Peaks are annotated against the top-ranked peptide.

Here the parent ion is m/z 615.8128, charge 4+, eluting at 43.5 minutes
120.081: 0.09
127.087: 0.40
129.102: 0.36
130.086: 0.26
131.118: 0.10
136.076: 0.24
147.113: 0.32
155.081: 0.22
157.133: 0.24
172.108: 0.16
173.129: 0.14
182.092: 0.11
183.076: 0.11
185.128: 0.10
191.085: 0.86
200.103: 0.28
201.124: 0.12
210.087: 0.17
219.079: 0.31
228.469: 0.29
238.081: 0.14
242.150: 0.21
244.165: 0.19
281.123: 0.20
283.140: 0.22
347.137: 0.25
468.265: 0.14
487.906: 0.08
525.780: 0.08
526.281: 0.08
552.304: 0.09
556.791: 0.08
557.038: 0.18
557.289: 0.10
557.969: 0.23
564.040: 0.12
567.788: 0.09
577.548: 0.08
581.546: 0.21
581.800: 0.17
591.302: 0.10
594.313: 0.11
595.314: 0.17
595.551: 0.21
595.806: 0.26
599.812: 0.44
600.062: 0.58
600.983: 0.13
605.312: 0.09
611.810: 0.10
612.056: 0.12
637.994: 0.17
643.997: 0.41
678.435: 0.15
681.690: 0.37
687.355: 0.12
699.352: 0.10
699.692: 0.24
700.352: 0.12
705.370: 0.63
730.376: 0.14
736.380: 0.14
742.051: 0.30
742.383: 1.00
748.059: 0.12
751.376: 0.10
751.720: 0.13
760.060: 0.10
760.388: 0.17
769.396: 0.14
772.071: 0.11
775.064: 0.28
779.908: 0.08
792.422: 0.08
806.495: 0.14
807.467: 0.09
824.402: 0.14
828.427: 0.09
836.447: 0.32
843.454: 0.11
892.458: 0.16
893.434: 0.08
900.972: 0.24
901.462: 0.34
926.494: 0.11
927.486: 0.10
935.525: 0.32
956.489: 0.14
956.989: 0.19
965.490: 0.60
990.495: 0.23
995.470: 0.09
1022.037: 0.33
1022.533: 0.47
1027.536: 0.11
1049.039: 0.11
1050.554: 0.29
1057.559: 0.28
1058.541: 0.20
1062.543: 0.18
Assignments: y1 = 147.113, y5 = 678.435, y6 = 806.495, y7 = 935.525, y7^2 = 468.265, y8 = 1050.554, y8^2 = 525.780, y9^2 = 594.313, y12^2 = 779.908, y13^2 = 836.447, y13^3 = 557.969, y14^2 = 900.972, y14^3 = 600.983, y15^2 = 965.490, y15^3 = 643.997, y16^2 = 1022.037, y16^3 = 681.690, y17^2 = 1057.559, y17^3 = 705.370, y18^3 = 748.059, b2 = 219.079, b3 = 347.137, b9 = 1058.541, y1-18 = 129.102, y1-17 = 130.086, y14-17^2 = 892.458, y15-18^2 = 956.489, y15-17^2 = 956.989, y17-17^2 = 1049.039, b2-64 = 155.081, b3-64 = 283.140, a2 = 191.085, precursor-64^4 = 599.812, imm(Y) = 136.076, y8^2 M+1 = 526.281, precursor-64^4 M+1 = 600.062, y16^2 M+1 = 1022.533
Proposed sequence: M[Oxidation]AQALEELRSQHDEQVRLYK
ID confidence: almost certain
Other possibilities: n/a
Elemental formula: C104H170N32O35S; Intensity explained: 50%; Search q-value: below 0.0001; From protein: Lamin-B2 (LMNB2, Q03252); Position in protein: 256-275; Neutral mass: 2459.222 Da; Order not shown by the fragments: M1-A2, S10-Q11, V16-Y19

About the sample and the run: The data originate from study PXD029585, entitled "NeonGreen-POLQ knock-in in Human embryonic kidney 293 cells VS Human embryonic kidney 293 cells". organism=Homo sapiens. The sample was digested using trypsin. The fragmentation method was HCD, and the measurements were made on Orbitrap Exploris 480.